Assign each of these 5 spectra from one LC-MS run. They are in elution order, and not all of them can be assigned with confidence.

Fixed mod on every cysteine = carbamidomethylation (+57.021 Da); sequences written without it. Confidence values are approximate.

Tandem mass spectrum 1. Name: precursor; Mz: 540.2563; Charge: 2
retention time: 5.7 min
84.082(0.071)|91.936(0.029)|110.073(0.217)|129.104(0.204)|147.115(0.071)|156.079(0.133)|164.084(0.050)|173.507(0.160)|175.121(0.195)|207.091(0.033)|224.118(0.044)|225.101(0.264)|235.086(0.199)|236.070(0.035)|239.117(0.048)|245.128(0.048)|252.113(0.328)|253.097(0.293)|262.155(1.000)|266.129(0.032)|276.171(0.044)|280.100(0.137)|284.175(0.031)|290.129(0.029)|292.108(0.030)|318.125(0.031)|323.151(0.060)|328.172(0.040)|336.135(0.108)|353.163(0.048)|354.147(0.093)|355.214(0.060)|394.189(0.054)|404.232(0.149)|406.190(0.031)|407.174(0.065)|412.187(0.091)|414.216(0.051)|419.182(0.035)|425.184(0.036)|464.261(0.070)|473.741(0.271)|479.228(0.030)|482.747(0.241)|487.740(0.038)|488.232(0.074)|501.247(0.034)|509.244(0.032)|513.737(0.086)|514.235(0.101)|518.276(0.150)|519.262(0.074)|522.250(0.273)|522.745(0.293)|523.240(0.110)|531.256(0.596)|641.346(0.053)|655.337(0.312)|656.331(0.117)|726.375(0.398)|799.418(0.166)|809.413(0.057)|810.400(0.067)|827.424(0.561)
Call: N[Deamidated]HTAHNQTR, 0.99
Protein match: Large ribosomal subunit protein eL29 (RPL29, P05747)
Peak annotations:
175.121 → y1
276.171 → y2
404.232 → y3
518.276 → y4
655.337 → y5
328.172 → y5++
726.375 → y6
827.424 → y7
414.216 → y7++
482.747 → y8++
253.097 → b2
354.147 → b3
425.184 → b4
501.247 → y4-NH3
809.413 → y7-H2O
810.400 → y7-NH3
473.741 → y8-H2O++
235.086 → b2-H2O
236.070 → b2-NH3
336.135 → b3-H2O
407.174 → b4-H2O
225.101 → a2
531.256 → parent-H2O++
224.118 → int. HN-CO
239.117 → int. HT
252.113 → int. HN
323.151 → int. AHN
110.073 → immonium H

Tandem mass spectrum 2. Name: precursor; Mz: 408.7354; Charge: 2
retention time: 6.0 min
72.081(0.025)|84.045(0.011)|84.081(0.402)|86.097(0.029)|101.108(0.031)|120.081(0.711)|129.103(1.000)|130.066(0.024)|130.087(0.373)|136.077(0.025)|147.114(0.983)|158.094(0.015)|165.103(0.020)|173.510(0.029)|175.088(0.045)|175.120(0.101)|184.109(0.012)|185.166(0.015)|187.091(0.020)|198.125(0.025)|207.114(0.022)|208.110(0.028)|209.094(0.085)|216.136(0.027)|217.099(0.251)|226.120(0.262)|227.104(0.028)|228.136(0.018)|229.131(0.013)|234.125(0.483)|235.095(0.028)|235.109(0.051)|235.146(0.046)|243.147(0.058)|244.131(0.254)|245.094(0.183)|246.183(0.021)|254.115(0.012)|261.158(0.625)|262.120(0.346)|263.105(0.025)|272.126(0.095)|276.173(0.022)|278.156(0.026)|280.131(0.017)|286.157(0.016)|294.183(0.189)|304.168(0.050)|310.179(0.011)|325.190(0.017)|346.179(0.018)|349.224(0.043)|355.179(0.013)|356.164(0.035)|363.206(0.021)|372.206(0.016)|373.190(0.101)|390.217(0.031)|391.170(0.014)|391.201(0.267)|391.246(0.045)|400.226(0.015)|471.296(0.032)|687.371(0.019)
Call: KSEPQVK at M+1, 0.75
Peak annotations:
147.114 → y1
246.183 → y2
471.296 → y4
687.371 → y6
216.136 → b2
129.103 → y1-H2O
130.087 → y1-NH3
198.125 → b2-H2O
101.108 → a1
72.081 → immonium V
84.045 → immonium E-H2O
84.081 → immonium K-NH3

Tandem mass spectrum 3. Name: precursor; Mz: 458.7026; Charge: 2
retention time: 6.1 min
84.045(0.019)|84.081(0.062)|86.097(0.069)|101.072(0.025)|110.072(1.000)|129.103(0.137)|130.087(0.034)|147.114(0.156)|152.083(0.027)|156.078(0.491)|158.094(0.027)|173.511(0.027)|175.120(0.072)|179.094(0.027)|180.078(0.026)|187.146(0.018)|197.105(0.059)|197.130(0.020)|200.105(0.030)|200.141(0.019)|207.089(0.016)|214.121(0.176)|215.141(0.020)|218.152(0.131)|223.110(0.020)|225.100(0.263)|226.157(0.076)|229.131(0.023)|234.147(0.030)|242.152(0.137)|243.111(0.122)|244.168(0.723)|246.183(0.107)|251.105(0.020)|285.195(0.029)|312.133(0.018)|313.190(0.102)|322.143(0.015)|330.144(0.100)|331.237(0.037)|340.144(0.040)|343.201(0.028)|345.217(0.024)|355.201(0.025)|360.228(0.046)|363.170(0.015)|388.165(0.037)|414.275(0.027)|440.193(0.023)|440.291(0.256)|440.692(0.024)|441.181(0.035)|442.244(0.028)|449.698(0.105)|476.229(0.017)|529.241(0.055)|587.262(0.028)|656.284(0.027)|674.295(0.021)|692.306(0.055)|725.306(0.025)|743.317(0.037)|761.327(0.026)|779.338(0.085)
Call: HSYAQSSH, 0.99
Peak annotations:
156.078 → y1
243.111 → y2
330.144 → y3
529.241 → y5
692.306 → y6
779.338 → y7
225.100 → b2
388.165 → b3
587.262 → b5
674.295 → b6
761.327 → b7
312.133 → y3-H2O
440.193 → y4-H2O
441.181 → y4-NH3
207.089 → b2-H2O
656.284 → b6-H2O
743.317 → b7-H2O
197.105 → a2
449.698 → parent-H2O++
200.105 → int. AQ
223.110 → int. SY-CO
251.105 → int. SY
322.143 → int. SYA
363.170 → int. YAQ
84.045 → immonium Q-NH3
101.072 → immonium Q
110.072 → immonium H

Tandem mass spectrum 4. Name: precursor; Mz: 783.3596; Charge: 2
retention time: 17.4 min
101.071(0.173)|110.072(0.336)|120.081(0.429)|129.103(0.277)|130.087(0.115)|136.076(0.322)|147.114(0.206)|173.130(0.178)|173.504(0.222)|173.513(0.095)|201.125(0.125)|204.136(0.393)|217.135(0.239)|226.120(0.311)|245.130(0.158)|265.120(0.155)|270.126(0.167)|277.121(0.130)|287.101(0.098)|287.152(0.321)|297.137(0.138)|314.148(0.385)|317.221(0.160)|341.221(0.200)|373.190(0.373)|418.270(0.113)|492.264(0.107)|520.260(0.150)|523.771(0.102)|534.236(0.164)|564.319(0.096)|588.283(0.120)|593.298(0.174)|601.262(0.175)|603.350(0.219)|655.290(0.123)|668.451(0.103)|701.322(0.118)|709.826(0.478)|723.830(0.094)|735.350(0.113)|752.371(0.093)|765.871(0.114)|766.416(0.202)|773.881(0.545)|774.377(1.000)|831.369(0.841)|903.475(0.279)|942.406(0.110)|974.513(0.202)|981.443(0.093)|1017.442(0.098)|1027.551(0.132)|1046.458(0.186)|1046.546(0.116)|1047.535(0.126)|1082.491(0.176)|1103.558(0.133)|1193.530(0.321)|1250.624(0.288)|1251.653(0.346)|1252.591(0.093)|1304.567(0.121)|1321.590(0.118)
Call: FPQFSQPAEGYHGT, 0.99
Protein match: Homocysteine/cysteine synthase (MET17, P06106)
Peak annotations:
314.148 → y3
534.236 → y5
831.369 → y8
1046.458 → y10
1193.530 → y11
1321.590 → y12
709.826 → y13++
245.130 → b2
373.190 → b3
520.260 → b4
735.350 → b6
723.830 → b13++
942.406 → y9-NH3
1304.567 → y12-NH3
217.135 → a2
492.264 → a4
588.283 → int. PQFSQ
655.290 → int. PAEGYH
101.071 → immonium Q
110.072 → immonium H
120.081 → immonium F
136.076 → immonium Y

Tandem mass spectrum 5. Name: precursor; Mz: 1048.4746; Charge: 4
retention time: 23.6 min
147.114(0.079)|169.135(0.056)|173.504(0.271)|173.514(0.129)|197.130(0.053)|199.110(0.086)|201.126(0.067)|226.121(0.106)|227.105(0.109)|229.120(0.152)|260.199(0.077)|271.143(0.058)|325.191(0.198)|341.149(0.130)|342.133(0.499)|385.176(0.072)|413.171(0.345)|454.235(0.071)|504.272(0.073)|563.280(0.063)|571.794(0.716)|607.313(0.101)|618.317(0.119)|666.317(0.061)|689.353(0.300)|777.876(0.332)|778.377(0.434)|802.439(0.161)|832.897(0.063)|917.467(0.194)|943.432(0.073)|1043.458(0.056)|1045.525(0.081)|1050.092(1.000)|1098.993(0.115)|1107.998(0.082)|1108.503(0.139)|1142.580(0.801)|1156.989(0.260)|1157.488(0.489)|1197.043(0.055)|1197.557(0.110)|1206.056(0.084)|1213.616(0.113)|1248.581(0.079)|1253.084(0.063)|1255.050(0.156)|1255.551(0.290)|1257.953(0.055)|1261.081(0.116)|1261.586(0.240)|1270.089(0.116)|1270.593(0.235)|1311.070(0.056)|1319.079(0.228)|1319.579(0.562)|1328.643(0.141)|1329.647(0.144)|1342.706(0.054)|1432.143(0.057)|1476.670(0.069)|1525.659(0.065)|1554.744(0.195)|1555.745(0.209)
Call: VEVT[Phospho]SEDEKELESAAYDHAEPVQPEDAPQDIANDELK, 0.75
Peak annotations:
147.114 → y1
260.199 → y2
504.272 → y4
618.317 → y5
689.353 → y6
802.439 → y7
917.467 → y8
1045.525 → y9
1142.580 → y10
571.794 → y10++
1213.616 → y11
607.313 → y11++
1328.643 → y12
1554.744 → y14
777.876 → y14++
229.120 → b2
1156.989 → b20++
1255.050 → b22++
1319.079 → b23++
563.280 → y10-NH3++
832.897 → y15-H2O++
1107.998 → b20-H3PO4++
1206.056 → b22-H3PO4++
1270.089 → b23-H3PO4++
201.126 → a2
169.135 → int. PV-CO
197.130 → int. PV
199.110 → int. EP-CO
226.121 → int. QP
227.105 → int. EP
325.191 → int. PVQ
341.149 → int. PQD
342.133 → int. PED
413.171 → int. PEDA
454.235 → int. EPVQ
666.317 → int. PVQPED
778.377 → y14++ M+1
1108.503 → b20-H3PO4++ M+1
1157.488 → b20++ M+1
1255.551 → b22++ M+1
1270.593 → b23-H3PO4++ M+1
1319.579 → b23++ M+1
1329.647 → y12 M+1
1555.745 → y14 M+1

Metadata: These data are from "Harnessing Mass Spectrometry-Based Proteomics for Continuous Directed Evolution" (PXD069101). Origin (species): Saccharomyces cerevisiae. Sample details: method: nano C18 LC, Orbitrap Fusion DDA, label-free. Proteolytic enzyme: trypsin. Dissociation method: HCD.